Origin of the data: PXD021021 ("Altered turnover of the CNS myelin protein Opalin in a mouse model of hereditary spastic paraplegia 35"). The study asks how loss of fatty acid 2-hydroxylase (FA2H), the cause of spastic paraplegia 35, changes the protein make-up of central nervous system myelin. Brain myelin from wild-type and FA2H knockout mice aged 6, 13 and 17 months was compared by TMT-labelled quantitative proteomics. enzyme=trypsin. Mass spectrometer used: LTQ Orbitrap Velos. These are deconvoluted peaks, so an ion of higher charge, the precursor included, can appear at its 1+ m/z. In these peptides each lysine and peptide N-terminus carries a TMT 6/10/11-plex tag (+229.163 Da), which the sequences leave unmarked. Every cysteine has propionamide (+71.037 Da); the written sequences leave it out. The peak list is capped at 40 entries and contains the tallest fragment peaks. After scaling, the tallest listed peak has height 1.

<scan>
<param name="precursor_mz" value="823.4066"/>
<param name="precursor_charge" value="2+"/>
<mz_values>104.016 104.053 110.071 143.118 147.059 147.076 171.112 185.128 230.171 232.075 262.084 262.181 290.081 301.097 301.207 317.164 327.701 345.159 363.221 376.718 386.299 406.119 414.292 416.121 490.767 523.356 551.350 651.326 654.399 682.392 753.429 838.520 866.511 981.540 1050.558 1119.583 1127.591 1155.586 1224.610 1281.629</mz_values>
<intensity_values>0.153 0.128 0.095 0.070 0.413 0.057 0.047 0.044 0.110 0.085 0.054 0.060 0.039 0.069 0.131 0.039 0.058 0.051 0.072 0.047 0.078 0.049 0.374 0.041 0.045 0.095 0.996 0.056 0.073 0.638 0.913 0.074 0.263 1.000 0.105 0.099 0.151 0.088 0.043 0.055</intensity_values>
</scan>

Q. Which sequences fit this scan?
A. AIHMALDCCGIAG (confidence 0.99)

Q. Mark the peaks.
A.
  147.076 y2
  301.207 b1
  414.292 b2
  551.350 b3
  682.392 b4
  753.429 b5
  866.511 b6
  981.540 b7
  1155.586 b8
  386.299 a2
  523.356 a3
  654.399 a4
  838.520 a6
  1127.591 a8
  143.118 internal GI-CO
  171.112 internal GI
  185.128 internal AL
  232.075 internal CG
  262.084 internal DC-CO
  290.081 internal DC
  345.159 internal CGI
  406.119 internal CCG
  104.053 M immonium
  110.071 H immonium
  230.171 cleaved tag

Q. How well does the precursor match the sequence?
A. Referenced to the computed m/z of 823.4067, the error is -0.2 ppm.

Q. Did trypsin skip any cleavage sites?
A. There are none.

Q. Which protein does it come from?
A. CD9 antigen (Cd9, P40240), residues 143 to 155.

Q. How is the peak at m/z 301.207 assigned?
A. The peak at m/z 301.207 is the ion b1, which here means the first residue (A), charge 1+.